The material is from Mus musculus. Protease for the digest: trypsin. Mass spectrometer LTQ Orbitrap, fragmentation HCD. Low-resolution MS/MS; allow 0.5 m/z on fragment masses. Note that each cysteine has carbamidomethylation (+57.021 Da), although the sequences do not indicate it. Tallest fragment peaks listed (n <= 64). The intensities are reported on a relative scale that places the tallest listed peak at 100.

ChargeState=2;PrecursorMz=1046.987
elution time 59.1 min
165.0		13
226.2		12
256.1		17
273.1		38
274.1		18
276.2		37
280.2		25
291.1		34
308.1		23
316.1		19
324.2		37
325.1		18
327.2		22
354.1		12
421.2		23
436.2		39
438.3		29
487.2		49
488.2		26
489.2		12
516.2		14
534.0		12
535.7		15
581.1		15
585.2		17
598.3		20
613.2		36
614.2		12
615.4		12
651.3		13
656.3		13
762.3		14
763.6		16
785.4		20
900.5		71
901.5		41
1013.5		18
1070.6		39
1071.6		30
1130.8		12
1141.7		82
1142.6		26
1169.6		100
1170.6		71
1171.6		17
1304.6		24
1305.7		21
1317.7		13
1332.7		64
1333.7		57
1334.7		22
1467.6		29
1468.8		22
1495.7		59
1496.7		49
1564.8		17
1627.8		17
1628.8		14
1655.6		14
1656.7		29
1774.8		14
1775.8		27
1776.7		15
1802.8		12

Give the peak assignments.
| m/z | ion |
|---|---|
| 291.1 | y3 +QGS |
| 598.3 | y5 +CF |
| 585.2 | b5 |
| 656.3 | b6 +A |
| 785.4 | b7 +E |
| 900.5 | b8 +D |
| 1013.5 | b9 +L |
| 1070.6 | b10 +G |
| 1169.6 | b11 +V |
| 1332.7 | b12 +Y |
| 1495.7 | b13 +Y |
| 1802.8 | b15 +CF |
| 273.1 | y3-H2O |
| 421.2 | y4-NH3 |
| 1627.8 | a14 |
| 1774.8 | a15 |
| 438.3 | b4-H2O or y4 |
| 901.5 | b8 iso1 |
| 1071.6 | b10 iso1 |
| 1170.6 | b11 iso1 |
| 1333.7 | b12 iso1 |
| 1496.7 | b13 iso1 |

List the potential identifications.
ISRVEAEDLGVYYCFQGS
Est. probability: 0.99
Alternative assignments: none in contention

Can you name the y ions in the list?
y3 and y5.

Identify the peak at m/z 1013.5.
The identity of the m/z 1013.5 peak is b9: the first 9 residues (ISRVEAEDL), charge 1+.

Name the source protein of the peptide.
IgE L chain kappa (A0A0D5ZY64), residues 99 to 116; it is shared, with other genes numbering 12.